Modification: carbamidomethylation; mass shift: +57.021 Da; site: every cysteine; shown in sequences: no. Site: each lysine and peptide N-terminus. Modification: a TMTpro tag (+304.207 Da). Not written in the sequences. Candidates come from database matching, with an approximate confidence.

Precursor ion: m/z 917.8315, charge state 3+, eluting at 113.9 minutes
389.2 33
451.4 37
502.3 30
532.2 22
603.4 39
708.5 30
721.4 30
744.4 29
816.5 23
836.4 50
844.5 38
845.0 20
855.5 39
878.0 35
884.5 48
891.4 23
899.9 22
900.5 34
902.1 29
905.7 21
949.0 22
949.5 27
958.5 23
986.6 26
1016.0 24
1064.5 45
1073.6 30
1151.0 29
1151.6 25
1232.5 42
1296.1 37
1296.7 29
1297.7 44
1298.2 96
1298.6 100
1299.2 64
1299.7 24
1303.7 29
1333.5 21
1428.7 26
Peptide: TLSDDLDEAAKEFQEK (0.99)
Calculated mass: 2750.4796 Da
Error: -2.5 ppm
Intensity explained: 36%
Bond coverage: 9 of 15
Protein's organism: Homo sapiens
Order taken from the database: T1-S3, E8-K11, Q14-E15
Explained peaks:
389.2 33 unassigned
451.4 37 y1
502.3 30 unassigned
532.2 22 unassigned
603.4 39 unassigned
708.5 30 y3
721.4 30 b4
744.4 29 unassigned
816.5 23 unassigned
836.4 50 b5
844.5 38 y9(2+)
845.0 20 unassigned
855.5 39 y4
878.0 35 unassigned
884.5 48 b11(2+)
891.4 23 unassigned
899.9 22 unassigned
900.5 34 unassigned
902.1 29 y10(2+)
905.7 21 unassigned
949.0 22 b12(2+)
949.5 27 b6
958.5 23 y11(2+)
986.6 26 unassigned
1016.0 24 y12(2+)
1064.5 45 b7
1073.6 30 y13(2+)
1151.0 29 b15(2+)
1151.6 25 unassigned
1232.5 42 unassigned
1296.1 37 unassigned
1296.7 29 unassigned
1297.7 44 unassigned
1298.2 96 unassigned
1298.6 100 unassigned
1299.2 64 unassigned
1299.7 24 unassigned
1303.7 29 unassigned
1333.5 21 unassigned
1428.7 26 unassigned

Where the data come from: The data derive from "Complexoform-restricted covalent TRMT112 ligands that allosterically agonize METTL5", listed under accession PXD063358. This sample is of Homo sapiens origin. Conditions of this sample: strain: Ramos; material: cells; extract: streptavidin enrichment of probe-labelled proteins (protein-directed ABPP); method: TMT multiplex, MS3, Orbitrap; multiplexed conditions: DMSO or competitors FWG-1A, FWG-1B, FWG-2A, FWG-2B (50 µM, 3 h) followed by alkyne probes FWG-3A, FWG-3B, FWG-4A, FWG-4B (10 µM, 1 h); fraction: 05. Proteolytic enzyme: trypsin. MS/MS fragmentation: CID. Expect fragment mass errors of up to 0.5 m/z.